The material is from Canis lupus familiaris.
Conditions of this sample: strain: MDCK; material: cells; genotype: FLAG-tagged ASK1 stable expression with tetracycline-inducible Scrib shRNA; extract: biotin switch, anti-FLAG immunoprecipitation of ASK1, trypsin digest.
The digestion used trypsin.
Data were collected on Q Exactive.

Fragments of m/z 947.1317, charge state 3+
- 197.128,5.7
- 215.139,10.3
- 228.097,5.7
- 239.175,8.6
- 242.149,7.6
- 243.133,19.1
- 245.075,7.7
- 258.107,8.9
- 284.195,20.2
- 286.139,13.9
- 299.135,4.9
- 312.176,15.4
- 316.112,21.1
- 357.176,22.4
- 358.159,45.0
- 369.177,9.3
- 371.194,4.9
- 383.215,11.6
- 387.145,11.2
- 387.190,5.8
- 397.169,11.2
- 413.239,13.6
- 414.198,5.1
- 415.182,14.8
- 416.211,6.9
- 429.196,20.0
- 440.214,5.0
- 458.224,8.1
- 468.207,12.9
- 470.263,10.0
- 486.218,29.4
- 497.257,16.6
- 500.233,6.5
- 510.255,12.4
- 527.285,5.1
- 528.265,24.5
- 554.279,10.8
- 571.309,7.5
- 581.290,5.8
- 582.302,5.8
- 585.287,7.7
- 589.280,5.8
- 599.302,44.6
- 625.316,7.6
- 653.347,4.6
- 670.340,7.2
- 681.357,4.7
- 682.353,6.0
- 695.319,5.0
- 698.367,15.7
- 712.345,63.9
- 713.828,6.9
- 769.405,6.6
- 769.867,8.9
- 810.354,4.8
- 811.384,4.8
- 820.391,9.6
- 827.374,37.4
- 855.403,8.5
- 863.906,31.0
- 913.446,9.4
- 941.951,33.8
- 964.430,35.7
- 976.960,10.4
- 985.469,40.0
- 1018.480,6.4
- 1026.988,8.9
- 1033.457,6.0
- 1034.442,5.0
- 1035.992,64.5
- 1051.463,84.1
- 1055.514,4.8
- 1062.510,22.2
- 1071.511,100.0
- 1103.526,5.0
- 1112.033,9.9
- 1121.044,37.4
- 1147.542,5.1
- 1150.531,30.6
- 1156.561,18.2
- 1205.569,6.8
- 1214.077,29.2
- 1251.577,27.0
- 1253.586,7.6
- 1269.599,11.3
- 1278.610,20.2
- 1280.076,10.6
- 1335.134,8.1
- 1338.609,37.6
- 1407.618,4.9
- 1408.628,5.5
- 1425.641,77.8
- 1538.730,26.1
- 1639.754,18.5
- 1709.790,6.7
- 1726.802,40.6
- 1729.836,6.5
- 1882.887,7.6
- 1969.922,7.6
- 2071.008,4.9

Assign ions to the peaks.
int. TL-H2O (197.128) | int. TL (215.139) | int. AVA (242.149) | int. IE (243.133) | int. ED (245.075) | b3 (284.195) | int. DAV (286.139) | y2 (312.176) | int. EDA (316.112) | int. DAVA (357.176) | int. IED (358.159) | y3 (383.215) | b4 (413.239) | int. EDAV (415.182) | int. IEDA (429.196) | y4 (497.257) | b5-H2O (510.255) | b5 (528.265) | a6 (571.309) | b6-H2O (581.290) | b6 (599.302) | y5 (625.316) | y6-NH3 (695.319) | b7 (698.367) | y6 (712.345) | b8 (769.405) | y14++ (769.867) | y7-NH3 (810.354) | y15-H2O++ (811.384) | y15++ (820.391) | y7 (827.374) | y16-NH3++ (855.403) | y16++ (863.906) | y17++ (913.446) | y18++ (941.951) | y8 (964.430) | y19-NH3++ (976.960) | y19++ (985.469) | y20-H2O++ (1026.988) | y9-H2O (1033.457) | y9-NH3 (1034.442) | y20++ (1035.992) | y9 (1051.463) | b22-H2O++ (1055.514) | y21-H2O++ (1062.510) | y21++ (1071.511) | y22-H2O++ (1112.033) | y22++ (1121.044) | y10 (1150.531) | y23++ (1156.561) | y24-NH3++ (1205.569) | y24++ (1214.077) | y11 (1251.577) | y25-H2O++ (1269.599) | y26++ (1335.134) | y12 (1338.609) | y13-H2O (1407.618) | y13-NH3 (1408.628) | y13 (1425.641) | y14 (1538.730) | y16-NH3 (1709.790) | y16 (1726.802) | y18 (1882.887) | y19 (1969.922)

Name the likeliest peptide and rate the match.
AVIEDAVATSGVSTLSSTVSHDSQNAHR - confident

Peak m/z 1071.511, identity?
Identity of m/z 1071.511: y21++ - the last 21 residues (ATSGVSTLSSTVSHDSQNAHR), charge 2+.

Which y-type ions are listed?
y2, y3, y4, y5, y6, y7, y8, y9, y10, y11, y12, y13, y14, y15, y16, y17, y18, y19, y20, y21, y22, y23, y24 and y26.

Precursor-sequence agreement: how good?
Referenced to the computed m/z of 947.1321, the error is -0.4 ppm.